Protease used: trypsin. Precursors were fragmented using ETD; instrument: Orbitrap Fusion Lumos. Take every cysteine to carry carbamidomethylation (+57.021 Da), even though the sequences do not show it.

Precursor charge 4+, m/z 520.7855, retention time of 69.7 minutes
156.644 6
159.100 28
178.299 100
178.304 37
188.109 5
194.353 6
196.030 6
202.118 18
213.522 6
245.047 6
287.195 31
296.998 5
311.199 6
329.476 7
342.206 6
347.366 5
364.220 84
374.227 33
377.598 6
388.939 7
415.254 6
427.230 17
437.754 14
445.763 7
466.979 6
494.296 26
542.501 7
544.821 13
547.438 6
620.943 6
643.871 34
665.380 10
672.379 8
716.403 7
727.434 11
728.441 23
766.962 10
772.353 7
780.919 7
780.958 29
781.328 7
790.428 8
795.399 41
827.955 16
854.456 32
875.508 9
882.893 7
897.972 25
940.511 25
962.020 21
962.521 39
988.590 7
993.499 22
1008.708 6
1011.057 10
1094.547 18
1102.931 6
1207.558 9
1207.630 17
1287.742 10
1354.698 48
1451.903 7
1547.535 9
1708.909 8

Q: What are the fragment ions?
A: 159.100 -> z1; 202.118 -> c2; 287.195 -> z2; 364.220 -> z6^2+; 374.227 -> z3; 427.230 -> c4; 437.754 -> z7^2+; 494.296 -> z8^2+; 544.821 -> z9^2+; 643.871 -> z11^2+; 672.379 -> z12^2+; 727.434 -> z6; 728.441 -> z6+H; 790.428 -> c15^2+; 795.399 -> c8; 827.955 -> z15^2+; 854.456 -> c16^2+; 875.508 -> z7+H; 897.972 -> c17^2+; 940.511 -> z17^2+; 962.020 -> c18^2+; 962.521 -> c18^2+ isotope; 988.590 -> z8+H; 993.499 -> c10; 1094.547 -> c11; 1207.630 -> c12; 1287.742 -> z11+H; 1354.698 -> c13

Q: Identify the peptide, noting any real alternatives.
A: SPQPDPVGTPTIFKPQSKR [near certain]

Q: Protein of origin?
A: Proliferation marker protein Ki-67 (MKI67, P46013), residues 2223 to 2241.